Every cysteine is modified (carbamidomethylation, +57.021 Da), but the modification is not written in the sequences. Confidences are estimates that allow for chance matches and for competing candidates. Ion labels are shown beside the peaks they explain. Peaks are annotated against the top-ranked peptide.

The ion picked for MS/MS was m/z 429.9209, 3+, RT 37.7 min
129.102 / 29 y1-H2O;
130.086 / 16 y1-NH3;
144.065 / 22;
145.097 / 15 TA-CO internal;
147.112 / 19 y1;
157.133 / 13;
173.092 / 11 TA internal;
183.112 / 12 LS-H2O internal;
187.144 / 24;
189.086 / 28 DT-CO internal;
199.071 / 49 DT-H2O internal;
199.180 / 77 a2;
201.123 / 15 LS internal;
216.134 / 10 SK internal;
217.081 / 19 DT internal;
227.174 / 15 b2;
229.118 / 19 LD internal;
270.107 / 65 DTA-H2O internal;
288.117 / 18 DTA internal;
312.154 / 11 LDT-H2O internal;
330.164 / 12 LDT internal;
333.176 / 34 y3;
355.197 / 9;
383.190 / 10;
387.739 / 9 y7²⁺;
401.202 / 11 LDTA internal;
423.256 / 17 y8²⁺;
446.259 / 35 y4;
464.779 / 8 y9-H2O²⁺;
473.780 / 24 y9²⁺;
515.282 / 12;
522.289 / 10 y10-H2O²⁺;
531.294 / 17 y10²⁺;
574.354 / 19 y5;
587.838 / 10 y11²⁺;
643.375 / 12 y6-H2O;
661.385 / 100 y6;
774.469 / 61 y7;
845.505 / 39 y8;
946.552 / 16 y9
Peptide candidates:
1. ILDTALSKIGEK (99%)
Mods: none | Chemical formula: C57H102N14O19 | Calculated mass: 1286.7446 Da | Matched intensity: 90% | Protein match: Porphobilinogen deaminase (HMBS, P08397) | Taxon: Homo sapiens | Observed mass: 1286.741 Da | Residues whose order the peaks leave open: G10-E11

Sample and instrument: Taxonomy: Homo sapiens. The peptides come from proteins digested with trypsin. The method of fragmentation was HCD.